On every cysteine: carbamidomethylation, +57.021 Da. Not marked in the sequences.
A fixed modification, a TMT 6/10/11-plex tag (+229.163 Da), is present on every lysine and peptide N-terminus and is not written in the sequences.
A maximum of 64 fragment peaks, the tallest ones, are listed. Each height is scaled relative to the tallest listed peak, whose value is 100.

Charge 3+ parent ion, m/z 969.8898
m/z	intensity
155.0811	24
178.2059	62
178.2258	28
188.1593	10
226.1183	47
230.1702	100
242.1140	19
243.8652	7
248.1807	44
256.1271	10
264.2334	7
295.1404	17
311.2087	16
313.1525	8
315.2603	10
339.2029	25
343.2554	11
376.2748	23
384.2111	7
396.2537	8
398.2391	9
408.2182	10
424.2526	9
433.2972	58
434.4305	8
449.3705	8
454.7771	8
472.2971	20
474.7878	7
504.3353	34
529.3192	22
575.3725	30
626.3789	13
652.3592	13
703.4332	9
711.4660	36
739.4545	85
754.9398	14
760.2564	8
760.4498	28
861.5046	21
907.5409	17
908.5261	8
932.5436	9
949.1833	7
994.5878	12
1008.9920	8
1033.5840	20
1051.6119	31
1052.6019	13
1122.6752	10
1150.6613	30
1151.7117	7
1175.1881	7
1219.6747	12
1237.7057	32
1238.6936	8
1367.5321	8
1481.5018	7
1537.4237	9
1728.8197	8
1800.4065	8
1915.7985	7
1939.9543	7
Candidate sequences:
1. LEGPLPASGVSPGAIVTVTATGQAAGK, probability 0.99
Mods: only the fixed ones | Monoisotopic mass: 2906.6483 Da | Precursor mass error: -0.2 ppm | Intensity explained: 65% | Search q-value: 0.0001 | Source protein: Iron-sulfur cluster assembly factor IBA57, mitochondrial (Iba57, Q8CAK1) | Position in protein: 285-311 | Protein's organism: Mus musculus | Observed mass: 2906.648 Da | Order not shown by the fragments: P6-A7, P12-V18
Peak identities:
376.2748 y1
433.2972 y2
504.3353 y3
575.3725 y4
703.4332 y5
760.4498 y6
861.5046 y7
932.5436 y8
1033.5840 y9
343.2554 b1
472.2971 b2
529.3192 b3
626.3789 b4
739.4545 b5
907.5409 b7
994.5878 b8
1051.6119 b9
1150.6613 b10
1237.7057 b11
1219.6747 b11-18
315.2603 a1
711.4660 a5
1122.6752 a10
155.0811 int GP
226.1183 int PGA
242.1140 int SPG
313.1525 int PASG
339.2029 int PGAI
230.1702 intact tag

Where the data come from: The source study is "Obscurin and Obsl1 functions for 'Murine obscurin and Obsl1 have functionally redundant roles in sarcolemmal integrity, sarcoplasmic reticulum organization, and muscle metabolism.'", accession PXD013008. Derived from Mus musculus. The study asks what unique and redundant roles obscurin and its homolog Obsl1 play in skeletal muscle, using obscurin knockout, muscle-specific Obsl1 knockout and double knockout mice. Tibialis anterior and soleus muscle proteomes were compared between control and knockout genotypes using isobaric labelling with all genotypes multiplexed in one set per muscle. Experimental condition: run type: fraction series; material: soleus muscle. Proteins were subjected to digestion with trypsin. MS/MS on LTQ Orbitrap Elite, fragmentation by HCD.